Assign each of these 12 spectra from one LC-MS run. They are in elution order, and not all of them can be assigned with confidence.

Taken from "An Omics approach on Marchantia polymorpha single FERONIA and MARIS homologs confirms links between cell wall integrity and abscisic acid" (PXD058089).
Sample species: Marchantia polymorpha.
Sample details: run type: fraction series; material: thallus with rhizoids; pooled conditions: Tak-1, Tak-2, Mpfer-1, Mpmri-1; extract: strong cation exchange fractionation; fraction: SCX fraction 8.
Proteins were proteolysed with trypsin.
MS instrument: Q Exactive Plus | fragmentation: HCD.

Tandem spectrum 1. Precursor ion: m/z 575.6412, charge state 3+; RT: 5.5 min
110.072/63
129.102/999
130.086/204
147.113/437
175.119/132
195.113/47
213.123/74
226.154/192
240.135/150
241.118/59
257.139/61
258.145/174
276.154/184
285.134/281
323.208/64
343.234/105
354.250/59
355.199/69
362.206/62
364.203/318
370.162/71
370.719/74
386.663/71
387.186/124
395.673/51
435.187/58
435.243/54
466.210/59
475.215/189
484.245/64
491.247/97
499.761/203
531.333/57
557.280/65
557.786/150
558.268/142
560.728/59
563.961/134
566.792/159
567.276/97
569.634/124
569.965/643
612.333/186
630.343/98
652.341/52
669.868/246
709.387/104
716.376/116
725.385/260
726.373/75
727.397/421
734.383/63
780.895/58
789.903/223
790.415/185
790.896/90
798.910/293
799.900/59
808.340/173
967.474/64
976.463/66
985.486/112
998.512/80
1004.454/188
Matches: not identified

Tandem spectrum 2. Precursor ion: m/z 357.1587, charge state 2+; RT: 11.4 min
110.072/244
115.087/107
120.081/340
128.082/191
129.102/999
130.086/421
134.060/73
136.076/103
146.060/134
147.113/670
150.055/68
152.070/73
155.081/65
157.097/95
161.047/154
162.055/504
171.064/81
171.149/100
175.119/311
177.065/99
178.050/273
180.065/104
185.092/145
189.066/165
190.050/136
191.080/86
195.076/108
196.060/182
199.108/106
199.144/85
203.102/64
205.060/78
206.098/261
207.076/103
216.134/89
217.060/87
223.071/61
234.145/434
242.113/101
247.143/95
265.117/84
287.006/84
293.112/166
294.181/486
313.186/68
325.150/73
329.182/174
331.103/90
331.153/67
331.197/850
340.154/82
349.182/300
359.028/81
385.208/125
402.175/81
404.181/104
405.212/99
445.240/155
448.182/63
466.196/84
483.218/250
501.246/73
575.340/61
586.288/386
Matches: unidentified

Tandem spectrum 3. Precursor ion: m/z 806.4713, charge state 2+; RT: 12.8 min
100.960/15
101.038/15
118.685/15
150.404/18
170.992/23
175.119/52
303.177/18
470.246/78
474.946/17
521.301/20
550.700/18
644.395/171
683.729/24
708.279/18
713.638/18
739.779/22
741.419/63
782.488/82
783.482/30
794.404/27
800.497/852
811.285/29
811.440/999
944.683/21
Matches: no peptide assigned

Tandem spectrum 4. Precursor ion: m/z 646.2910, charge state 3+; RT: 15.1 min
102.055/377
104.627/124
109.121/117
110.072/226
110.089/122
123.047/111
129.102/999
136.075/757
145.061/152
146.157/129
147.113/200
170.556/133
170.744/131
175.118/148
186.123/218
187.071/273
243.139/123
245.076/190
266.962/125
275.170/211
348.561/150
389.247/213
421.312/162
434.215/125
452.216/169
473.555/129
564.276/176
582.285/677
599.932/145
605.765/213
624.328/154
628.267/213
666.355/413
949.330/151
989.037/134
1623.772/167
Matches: no reliable match

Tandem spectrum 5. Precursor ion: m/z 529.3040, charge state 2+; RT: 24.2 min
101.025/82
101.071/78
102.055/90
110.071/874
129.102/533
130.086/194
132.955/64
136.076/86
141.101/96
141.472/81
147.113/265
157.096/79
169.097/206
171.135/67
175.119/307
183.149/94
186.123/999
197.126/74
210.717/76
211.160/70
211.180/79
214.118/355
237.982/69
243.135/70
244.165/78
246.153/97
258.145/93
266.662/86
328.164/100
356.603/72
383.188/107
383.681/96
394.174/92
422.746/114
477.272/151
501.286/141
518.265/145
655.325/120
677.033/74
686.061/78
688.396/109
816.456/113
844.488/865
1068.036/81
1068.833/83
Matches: none found

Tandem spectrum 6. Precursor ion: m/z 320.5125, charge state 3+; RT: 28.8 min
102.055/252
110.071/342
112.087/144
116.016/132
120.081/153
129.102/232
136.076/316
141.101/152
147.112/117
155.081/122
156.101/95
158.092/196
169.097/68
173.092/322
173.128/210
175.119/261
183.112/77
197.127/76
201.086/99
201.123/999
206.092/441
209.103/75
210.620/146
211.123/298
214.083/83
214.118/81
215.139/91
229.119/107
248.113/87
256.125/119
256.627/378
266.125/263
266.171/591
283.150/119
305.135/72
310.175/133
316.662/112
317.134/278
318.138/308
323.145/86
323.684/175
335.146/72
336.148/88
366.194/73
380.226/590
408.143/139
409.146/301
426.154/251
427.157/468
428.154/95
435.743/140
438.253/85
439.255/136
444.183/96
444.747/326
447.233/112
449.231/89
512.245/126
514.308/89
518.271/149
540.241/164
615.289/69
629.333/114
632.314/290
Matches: {"AELDSLRR": "85%"}
Mods: none; Precursor error: -4.1 ppm; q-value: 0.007; Order taken from the database: S5-R7
Peaks accounted for: 102.055: E immonium | 112.087: R-NH3 immonium | 158.092: y1-NH3 | 173.092: a2 | 175.119: y1 | 201.086: b2 | 266.171: y4++ | 323.684: y5++ | 380.226: y6++ | 435.743: y7-H2O++ | 444.747: y7++ | 514.308: y4-NH3 | 629.333: y5-NH3

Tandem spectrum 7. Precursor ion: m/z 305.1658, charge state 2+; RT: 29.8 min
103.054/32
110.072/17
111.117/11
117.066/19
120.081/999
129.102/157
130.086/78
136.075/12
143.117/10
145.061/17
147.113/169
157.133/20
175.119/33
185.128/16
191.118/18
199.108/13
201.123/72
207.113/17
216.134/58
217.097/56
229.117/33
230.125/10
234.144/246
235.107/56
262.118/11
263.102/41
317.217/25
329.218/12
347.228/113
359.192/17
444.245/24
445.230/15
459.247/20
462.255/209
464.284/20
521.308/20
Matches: unidentified

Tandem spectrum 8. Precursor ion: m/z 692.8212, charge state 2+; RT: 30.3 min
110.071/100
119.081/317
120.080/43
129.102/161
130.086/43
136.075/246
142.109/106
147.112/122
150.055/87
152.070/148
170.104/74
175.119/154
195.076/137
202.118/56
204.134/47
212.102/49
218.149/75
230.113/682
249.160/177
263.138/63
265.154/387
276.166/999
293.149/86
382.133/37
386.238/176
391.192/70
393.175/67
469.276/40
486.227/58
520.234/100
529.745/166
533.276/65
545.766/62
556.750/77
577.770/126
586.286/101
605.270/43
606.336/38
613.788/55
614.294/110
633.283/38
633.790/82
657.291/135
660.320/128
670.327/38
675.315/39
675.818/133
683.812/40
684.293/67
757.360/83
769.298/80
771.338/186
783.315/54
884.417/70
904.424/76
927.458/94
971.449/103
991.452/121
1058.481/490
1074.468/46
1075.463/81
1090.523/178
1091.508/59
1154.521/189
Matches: no peptide assigned

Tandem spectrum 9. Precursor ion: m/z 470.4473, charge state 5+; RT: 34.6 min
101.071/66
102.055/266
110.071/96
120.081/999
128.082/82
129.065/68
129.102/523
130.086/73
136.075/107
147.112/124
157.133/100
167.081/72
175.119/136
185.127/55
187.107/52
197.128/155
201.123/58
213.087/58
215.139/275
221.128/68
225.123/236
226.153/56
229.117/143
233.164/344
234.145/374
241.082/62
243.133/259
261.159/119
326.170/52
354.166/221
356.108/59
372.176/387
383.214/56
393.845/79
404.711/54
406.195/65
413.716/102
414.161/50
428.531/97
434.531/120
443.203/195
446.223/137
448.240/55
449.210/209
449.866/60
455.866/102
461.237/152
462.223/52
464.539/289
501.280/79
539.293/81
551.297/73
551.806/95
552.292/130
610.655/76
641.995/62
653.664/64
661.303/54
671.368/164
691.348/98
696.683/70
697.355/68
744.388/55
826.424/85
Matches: {"FLEEDVKEQQTTTKPKPDSK": "95%"}
Mods: none; Precursor error: +4.0 ppm; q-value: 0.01; Order taken from the database: F1-L2, D5-V6, E8-Q10, T12-K14, P15-K16, P17-D18
Peaks accounted for: 101.071: Q immonium | 102.055: E immonium | 120.081: F immonium | 129.102: y1-H2O | 130.086: y1-NH3 | 147.112: y1 | 233.164: a2 | 234.145: y2 | 261.159: b2 | 354.166: LEE-H2O internal | 372.176: LEE internal | 446.223: y4 | 501.280: y9++ | 539.293: y14+++ | 551.806: y10++ | 610.655: y16+++ | 653.664: y17+++ | 671.368: y6 | 696.683: y18+++ | 744.388: y13++

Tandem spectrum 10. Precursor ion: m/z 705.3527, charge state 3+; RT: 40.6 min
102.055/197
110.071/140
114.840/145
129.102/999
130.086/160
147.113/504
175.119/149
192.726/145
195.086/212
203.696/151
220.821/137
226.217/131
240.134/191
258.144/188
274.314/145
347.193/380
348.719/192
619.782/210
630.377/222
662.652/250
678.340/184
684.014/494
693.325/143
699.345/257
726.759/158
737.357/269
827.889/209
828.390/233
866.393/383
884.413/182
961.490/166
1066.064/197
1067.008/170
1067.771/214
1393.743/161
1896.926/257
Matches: {"KGGHEEVEKEDM[+15.9949]VGLLAEK": "90%"}
Mods: oxidation on M12; Precursor error: +0.1 ppm; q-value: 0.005; Order taken from the database: G2-V7, K9-D11, M12-V13, G14-L15, A17-E18
Peaks accounted for: 102.055: E immonium | 110.071: H immonium | 129.102: y1-H2O | 130.086: y1-NH3 | 147.113: y1 | 258.144: y2-H2O | 347.193: y3 | 619.782: b11++ | 630.377: y6 | 662.652: y18+++ | 684.014: precursor-CH4SO+++ | 699.345: precursor-H2O+++ | 737.357: b7 | 827.889: b15++ | 828.390: b15++ iso1 | 866.393: b8

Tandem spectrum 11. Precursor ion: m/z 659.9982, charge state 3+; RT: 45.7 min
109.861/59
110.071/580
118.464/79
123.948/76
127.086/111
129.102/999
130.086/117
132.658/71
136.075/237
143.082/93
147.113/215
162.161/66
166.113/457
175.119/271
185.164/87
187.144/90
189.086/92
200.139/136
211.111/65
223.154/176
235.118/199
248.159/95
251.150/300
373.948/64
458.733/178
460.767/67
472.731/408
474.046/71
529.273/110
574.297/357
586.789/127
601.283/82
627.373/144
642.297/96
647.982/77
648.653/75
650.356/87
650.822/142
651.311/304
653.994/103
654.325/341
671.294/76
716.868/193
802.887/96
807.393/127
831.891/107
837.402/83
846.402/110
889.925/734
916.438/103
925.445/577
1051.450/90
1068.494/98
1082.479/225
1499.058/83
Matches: {"KASSGDAVDATSISLEDRR": "90%"}
Mods: none; Precursor error: -1.8 ppm; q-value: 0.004; Order taken from the database: G5-D6, A7-D9, A10-D17
Peaks accounted for: 166.113: y2++ | 175.119: y1 | 200.139: b2 | 574.297: y10++ | 653.994: precursor-H2O+++ | 654.325: precursor-NH3+++ | 716.868: y13++ | 802.887: y15++ | 837.402: y16-H2O++ | 846.402: y16++ | 889.925: y17++ | 916.438: y18-H2O++ | 925.445: y18++

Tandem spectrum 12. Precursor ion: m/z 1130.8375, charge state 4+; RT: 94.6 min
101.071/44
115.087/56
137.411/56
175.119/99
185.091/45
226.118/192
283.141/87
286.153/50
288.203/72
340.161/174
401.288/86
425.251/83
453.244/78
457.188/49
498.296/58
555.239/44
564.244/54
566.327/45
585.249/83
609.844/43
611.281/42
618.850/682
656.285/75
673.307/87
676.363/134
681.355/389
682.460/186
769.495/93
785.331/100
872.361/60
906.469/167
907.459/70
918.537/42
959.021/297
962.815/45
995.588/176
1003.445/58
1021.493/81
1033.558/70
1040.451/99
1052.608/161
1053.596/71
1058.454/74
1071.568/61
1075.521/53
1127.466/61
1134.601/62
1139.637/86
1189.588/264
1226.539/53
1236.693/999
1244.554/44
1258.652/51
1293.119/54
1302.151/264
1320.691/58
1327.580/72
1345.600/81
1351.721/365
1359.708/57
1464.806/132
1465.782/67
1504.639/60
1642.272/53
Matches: no confident match